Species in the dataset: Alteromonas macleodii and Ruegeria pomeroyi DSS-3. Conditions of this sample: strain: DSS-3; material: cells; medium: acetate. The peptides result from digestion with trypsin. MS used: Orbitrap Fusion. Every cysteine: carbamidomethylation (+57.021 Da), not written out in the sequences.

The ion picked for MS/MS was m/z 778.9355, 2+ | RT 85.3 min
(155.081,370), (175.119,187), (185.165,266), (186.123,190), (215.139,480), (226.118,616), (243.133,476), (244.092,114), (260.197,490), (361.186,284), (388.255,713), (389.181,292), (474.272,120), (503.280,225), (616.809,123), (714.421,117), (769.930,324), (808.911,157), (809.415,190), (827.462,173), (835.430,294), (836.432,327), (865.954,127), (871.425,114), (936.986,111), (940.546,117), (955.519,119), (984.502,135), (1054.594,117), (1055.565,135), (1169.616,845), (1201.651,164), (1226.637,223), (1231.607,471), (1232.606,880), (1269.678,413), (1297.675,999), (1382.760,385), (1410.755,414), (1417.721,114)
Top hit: ELISLRDQVDGAIK
Posterior probability: 0.99
PTMs: none; Formula: C67H117N19O23; Theoretical neutral mass: 1555.8570 Da; Precursor mass error: -0.3 ppm; Bond coverage: 10 of 13; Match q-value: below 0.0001; Protein: DNA-binding protein, H-NS family (SPO0367, Q5LXF9); Residues: 12-25; Order not shown by the fragments: S4-D7
Marked peaks: a(2) = 215.139; b(2) = 243.133; int DQ = 244.092; y(2) = 260.197; y(4) = 388.255; y(5) = 503.280; y(13)++ = 714.421; precursor-H2O++ = 769.930; b(7) = 827.462; b(8) = 955.519; y(9)-NH3 = 984.502; b(9) = 1054.594; b(10) = 1169.616; y(11) = 1201.651; b(11) = 1226.637; a(12) = 1269.678; b(12) = 1297.675; a(13) = 1382.760; b(13) = 1410.755